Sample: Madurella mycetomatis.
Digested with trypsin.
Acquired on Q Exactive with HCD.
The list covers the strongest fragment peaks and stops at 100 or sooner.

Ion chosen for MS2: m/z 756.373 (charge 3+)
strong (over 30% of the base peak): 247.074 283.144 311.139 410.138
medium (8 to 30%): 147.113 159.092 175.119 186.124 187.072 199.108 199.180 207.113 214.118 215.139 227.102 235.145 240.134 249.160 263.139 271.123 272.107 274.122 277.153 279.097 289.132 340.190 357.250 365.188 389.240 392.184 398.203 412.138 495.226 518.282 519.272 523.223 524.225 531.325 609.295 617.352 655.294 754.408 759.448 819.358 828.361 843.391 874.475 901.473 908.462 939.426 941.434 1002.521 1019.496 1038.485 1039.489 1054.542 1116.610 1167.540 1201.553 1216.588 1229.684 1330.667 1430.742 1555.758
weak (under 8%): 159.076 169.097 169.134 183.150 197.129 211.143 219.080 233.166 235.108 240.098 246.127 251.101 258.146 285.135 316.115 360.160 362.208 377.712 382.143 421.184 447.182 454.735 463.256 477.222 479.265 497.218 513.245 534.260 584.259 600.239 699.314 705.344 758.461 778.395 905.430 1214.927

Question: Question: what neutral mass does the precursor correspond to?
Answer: From (m/z − 1.00728) × 3 we get 2266.097 Da.

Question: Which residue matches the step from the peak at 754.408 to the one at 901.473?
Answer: The residue mass of phenylalanine (F) is 147.068, which matches the gap of 147.065.

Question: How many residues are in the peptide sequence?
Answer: 18 amino acid residues.

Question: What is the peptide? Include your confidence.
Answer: YFLC[+57.0215]KPEIGEEFHVELEK
Probability: 0.99

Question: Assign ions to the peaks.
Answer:
  147.113 y1
  258.146 y2-H2O
  283.144 a2
  311.139 b2
  316.115 internal GEE
  340.190 internal PEI
  377.712 y6^2+
  389.240 y3
  479.265 internal HVEL
  513.245 internal EFHV
  518.282 y4
  584.259 b4
  617.352 y5
  655.294 internal PEIGEE
  754.408 y6
  778.395 y13^2+
  901.473 y7
  1216.588 y10
  1555.758 y13

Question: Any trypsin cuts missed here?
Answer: There are none.

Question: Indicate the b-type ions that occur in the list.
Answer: b2 and b4.

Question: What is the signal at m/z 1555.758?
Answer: The ion at m/z 1555.758 is y13, corresponding to the last 13 residues (PEIGEEFHVELEK), charge 1+.